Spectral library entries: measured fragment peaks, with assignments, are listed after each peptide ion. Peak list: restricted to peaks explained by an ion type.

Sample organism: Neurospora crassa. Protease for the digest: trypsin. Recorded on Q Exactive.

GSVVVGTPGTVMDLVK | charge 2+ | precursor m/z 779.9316
[129.103:19] (y1-H2O); [130.087:7] (y1-NH3); [147.113:13] (y1); [171.150:19] (internal VV-CO); [199.108:5] (internal TP);
[199.145:15] (internal VV); [201.124:5] (internal TV); [216.135:7] (a3); [226.119:100] (b3-H2O); [238.119:10] (internal GTP-H2O);
[244.130:52] (b3); [256.130:6] (internal GTP); [315.203:26] (a4); [325.187:17] (b4-H2O); [343.199:38] (b4);
[355.199:11] (internal VGTP); [360.159:8] (internal MDL); [474.294:11] (y4); [480.266:5] (y9++); [601.266:24] (internal PGTVMD);
[605.334:12] (y5); [704.398:8] (y6); [862.467:6] (y8); [959.525:42] (y9); [1099.585:7] (y11-H2O);
[1117.596:21] (y11); [1216.656:9] (y12)
Confidence: secure, 99%

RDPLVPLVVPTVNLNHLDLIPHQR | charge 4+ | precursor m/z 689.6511
[110.072:13] (H immonium); [171.113:10] (internal PT-CO); [175.120:16] (y1); [181.097:11] (internal PT-H2O); [183.150:20] (internal PL-CO);
[197.129:5] (internal VP); [199.108:11] (internal PT); [201.124:10] (internal TV); [211.145:30] (internal PL); [228.134:7] (internal NL);
[229.119:5] (internal LD); [269.149:6] (y4++); [272.136:15] (b2); [291.173:5] (b5++); [310.213:20] (internal PLV);
[339.701:25] (b6++); [396.242:5] (b7++); [412.220:11] (internal PTVN); [440.240:6] (y3); [454.279:5] (a4);
[482.274:21] (b4); [520.265:8] (y4-NH3); [525.301:5] (internal PTVNL); [537.291:100] (y4); [553.350:20] (a5);
[581.342:92] (b5); [639.349:5] (internal PTVNLN); [650.376:12] (y5); [735.402:6] (y12++); [791.479:70] (b7);
[835.464:6] (y14++); [862.555:24] (a8); [875.477:10] (y15-NH3++); [878.485:24] (y7); [883.989:34] (y15++);
[890.550:50] (b8); [933.518:5] (y16++); [961.622:17] (a9); [989.619:11] (b9); [991.573:17] (y8);
[1128.636:15] (y9); [1242.673:13] (y10)
Confidence: secure, 99%

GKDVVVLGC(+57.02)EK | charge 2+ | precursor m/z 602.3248
[102.056:2] (E immonium); [129.103:100] (y1-H2O); [130.087:8] (y1-NH3); [133.044:4] (C(cam) immonium); [147.113:13] (y1);
[169.098:9] (b2-NH3); [186.124:33] (b2); [187.108:8] (internal DV-CO); [199.145:5] (internal VV); [215.103:8] (internal DV);
[218.061:4] (internal GC(+57.02)); [258.145:9] (y2-H2O); [276.156:9] (y2); [283.141:15] (b3-H2O); [290.081:4] (internal C(+57.02)E);
[301.152:25] (b3); [314.172:11] (internal DVV); [331.145:5] (internal LGC(+57.02)); [347.103:5] (internal GC(+57.02)E); [372.225:6] (a4);
[382.208:4] (b4-H2O); [400.220:16] (b4); [413.239:6] (internal DVVV); [436.188:11] (y3); [460.189:4] (internal LGC(+57.02)E);
[471.293:4] (a5); [493.209:42] (y4); [499.288:4] (b5); [606.293:33] (y5); [705.362:32] (y6);
[804.431:26] (y7); [903.501:10] (y8); [1018.528:15] (y9)
Confidence: secure, 99%

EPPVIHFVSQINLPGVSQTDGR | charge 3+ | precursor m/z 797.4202
[101.072:7] (Q immonium); [110.072:11] (H immonium); [120.081:8] (F immonium); [155.082:15] (internal PG); [169.134:12] (internal PV-CO);
[175.120:4] (y1); [197.129:5] (internal PV); [199.108:9] (a2); [200.140:6] (internal IN-CO); [209.092:9] (b2-H2O);
[216.098:15] (y4-NH3++); [228.135:8] (internal IN); [232.141:38] (y2); [251.151:8] (internal IH); [254.151:7] (internal PGV);
[285.135:3] (internal HF); [347.168:3] (y3); [384.202:4] (internal HFV); [405.216:5] (b4-H2O); [448.215:5] (y4);
[451.253:3] (b8-H2O++); [458.729:23] (y9++); [494.770:3] (b9-H2O++); [518.298:4] (b5-H2O); [576.271:6] (y5);
[655.361:9] (b6-H2O); [663.306:24] (y6); [762.368:6] (y7); [802.429:13] (b7-H2O); [819.398:23] (y8);
[898.440:5] (y9-H2O); [901.495:16] (b8-H2O); [916.450:100] (y9); [988.535:4] (b9-H2O); [1029.543:6] (y10);
[1099.569:5] (b21-H2O++); [1116.587:11] (b10-H2O); [1143.576:6] (y11)
Confidence: secure, 99%